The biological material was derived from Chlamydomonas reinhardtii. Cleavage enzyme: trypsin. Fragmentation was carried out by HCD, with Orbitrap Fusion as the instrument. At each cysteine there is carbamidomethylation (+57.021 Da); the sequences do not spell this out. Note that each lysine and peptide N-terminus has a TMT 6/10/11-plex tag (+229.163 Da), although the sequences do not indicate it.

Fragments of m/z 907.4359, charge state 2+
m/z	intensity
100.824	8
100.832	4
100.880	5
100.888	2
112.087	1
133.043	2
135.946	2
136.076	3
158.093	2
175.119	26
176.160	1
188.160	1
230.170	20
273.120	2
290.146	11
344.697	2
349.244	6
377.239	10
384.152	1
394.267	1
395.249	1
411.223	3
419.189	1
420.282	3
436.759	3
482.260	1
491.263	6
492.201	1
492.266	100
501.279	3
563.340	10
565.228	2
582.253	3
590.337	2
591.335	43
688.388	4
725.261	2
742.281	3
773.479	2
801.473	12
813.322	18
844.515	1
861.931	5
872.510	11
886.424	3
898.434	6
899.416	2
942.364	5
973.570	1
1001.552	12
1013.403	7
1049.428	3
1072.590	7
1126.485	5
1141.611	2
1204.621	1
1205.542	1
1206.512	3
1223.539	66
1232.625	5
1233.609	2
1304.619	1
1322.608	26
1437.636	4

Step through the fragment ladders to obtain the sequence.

The precursor ion at m/z 907.4359 carries charge 2+, so its neutral mass is 1812.857 Da.

y ladder (C-terminus first), start = water + proton (19.018):
y1 175.119: +156.101 = R
y2 290.146: +115.027 = D
y3 419.189: +129.043 = E
y4 582.253: +163.064 = Y
y5 742.281: +160.028 = C(+57.02)
y6 813.322: +71.041 = A
y7 942.364: +129.042 = E
y8 1013.403: +71.039 = A
y9 1126.485: +113.082 = L/I
y10 1223.539: +97.054 = P
y11 1322.608: +99.069 = V
y12 1437.636: +115.028 = D
End of the y ladder to MH+: 376.23 = F with the terminal +229.16

b series, N-terminal end first, starting from the mass of a proton (1.007):
b1 377.239: +376.232 = F with the terminal +229.16
b2 492.266: +115.027 = D
b3 591.335: +99.069 = V
b4 688.388: +97.053 = P
b5 801.473: +113.085 = L/I
b6 872.510: +71.037 = A
b7 1001.552: +129.042 = E
b8 1072.590: +71.038 = A
b9 1232.625: +160.035 = C(+57.02)

The spectrum matches FDVPLAEACYEDR, whose calculated mass is 1812.856 Da. Note that the steps do not separate L from I.

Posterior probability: 0.99
Ions assigned:
112.087  R-NH3 immonium
133.043  C(cam) immonium
136.076  Y immonium
158.093  y_1-NH3
175.119  y_1
230.170  intact tag
273.120  y_2-NH3
290.146  y_2
349.244  a_1
377.239  b_1
411.223  internal PLAE
419.189  y_3
482.260  internal PLAEA
492.266  b_2
563.340  a_3
565.228  y_4-NH3
582.253  y_4
591.335  b_3
688.388  b_4
725.261  y_5-NH3
742.281  y_5
773.479  a_5
801.473  b_5
813.322  y_6
844.515  a_6
872.510  b_6
898.434  parent-H2O^2
942.364  y_7
1001.552  b_7
1013.403  y_8
1072.590  b_8
1126.485  y_9
1204.621  a_9
1206.512  y_10-NH3
1223.539  y_10
1232.625  b_9
1322.608  y_11
1437.636  y_12